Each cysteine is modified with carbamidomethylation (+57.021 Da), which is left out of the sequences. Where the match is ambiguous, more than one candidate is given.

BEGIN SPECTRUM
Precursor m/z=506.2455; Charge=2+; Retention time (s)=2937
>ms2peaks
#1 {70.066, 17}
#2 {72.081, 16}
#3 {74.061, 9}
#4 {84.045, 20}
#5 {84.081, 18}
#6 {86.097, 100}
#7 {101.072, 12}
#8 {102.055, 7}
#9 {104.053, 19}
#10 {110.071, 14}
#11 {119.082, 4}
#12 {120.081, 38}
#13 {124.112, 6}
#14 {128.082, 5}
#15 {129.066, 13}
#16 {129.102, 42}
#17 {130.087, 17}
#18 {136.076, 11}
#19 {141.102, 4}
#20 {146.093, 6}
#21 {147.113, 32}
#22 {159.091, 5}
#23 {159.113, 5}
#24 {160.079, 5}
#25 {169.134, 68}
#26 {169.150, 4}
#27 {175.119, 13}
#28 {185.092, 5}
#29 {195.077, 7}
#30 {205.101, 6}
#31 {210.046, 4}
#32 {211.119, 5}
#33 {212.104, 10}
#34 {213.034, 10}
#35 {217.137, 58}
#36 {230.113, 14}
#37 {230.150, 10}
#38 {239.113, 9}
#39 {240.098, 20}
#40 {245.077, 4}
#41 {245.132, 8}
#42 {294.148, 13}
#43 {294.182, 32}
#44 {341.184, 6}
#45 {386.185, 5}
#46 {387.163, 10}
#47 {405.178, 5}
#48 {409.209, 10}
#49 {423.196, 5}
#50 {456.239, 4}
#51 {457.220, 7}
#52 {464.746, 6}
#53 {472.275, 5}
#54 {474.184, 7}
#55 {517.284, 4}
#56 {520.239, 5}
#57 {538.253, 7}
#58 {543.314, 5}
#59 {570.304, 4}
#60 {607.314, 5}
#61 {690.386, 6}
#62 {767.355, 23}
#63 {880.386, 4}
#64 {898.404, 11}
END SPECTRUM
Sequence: IMTQEDFK
Est. probability: 0.99
Lower-ranked matches: -
PTMs: none
Elemental formula: C44H70N10O15S
Theoretical neutral mass: 1010.4743 Da
Precursor mass error: +2.1 ppm
Explained intensity: 58%
Species: Caenorhabditis elegans
Annotated peaks: 74.061: imm T; 84.045: imm E-H2O; 84.081: imm K-NH3; 86.097: imm L/I; 101.072: imm Q; 102.055: imm E; 104.053: imm M; 120.081: imm F; 129.102: y(1)-H2O; 130.087: y(1)-NH3; 147.113: y(1); 212.104: int(TQ-H2O); 217.137: a(2); 230.113: int(TQ); 245.077: int(ED); 245.132: b(2); 294.182: y(2); 409.209: y(3); 474.184: int(TQED); 520.239: y(4)-H2O; 538.253: y(4); 767.355: y(6); 880.386: y(7)-H2O; 898.404: y(7)

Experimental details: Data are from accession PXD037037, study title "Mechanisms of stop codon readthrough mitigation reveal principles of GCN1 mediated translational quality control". The study's record names Caenorhabditis elegans and Homo sapiens. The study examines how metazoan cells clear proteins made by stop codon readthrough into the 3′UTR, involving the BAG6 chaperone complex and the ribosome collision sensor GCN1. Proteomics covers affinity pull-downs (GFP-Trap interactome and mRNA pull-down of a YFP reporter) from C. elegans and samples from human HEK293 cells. The protease used was trypsin. Instrument = Q Exactive HF; fragmentation = HCD.